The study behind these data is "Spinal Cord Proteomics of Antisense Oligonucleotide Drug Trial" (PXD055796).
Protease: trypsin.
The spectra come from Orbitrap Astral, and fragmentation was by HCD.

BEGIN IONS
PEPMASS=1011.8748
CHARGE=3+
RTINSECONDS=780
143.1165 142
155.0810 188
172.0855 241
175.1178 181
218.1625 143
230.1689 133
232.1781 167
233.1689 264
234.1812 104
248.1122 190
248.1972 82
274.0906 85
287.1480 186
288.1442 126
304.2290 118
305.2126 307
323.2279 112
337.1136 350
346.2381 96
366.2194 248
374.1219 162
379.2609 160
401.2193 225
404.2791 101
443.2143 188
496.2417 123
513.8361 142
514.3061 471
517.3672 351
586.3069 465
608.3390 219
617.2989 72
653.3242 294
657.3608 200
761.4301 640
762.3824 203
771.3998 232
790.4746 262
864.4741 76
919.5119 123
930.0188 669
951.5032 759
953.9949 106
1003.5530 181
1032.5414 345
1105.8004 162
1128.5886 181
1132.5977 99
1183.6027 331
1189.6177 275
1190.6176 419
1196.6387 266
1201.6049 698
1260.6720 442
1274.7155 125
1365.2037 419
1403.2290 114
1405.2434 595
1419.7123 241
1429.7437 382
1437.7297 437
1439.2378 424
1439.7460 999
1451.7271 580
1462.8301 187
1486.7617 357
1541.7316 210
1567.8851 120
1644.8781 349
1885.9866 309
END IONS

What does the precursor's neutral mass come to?
Take the m/z, subtract 1.00728, multiply what remains by 3, and you get 3032.603 Da.

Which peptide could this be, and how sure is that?
(+304.21)-VLDEELEGISPDELK(+304.21)DELPER (confident, 99%)

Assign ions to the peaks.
[(951.5032, "y14++"), (1201.6049, "y18++"), (761.4301, "b4"), (1260.6720, "b17++"), (1486.7617, "b11"), (517.3672, "b2"), (1644.8781, "y11"), (305.2126, "cleaved tag"), (1189.6177, "b8"), (401.2193, "y3"), (1003.5530, "b6"), (1128.5886, "y17-NH3++"), (175.1178, "y1"), (404.2791, "b1"), (1132.5977, "b7")]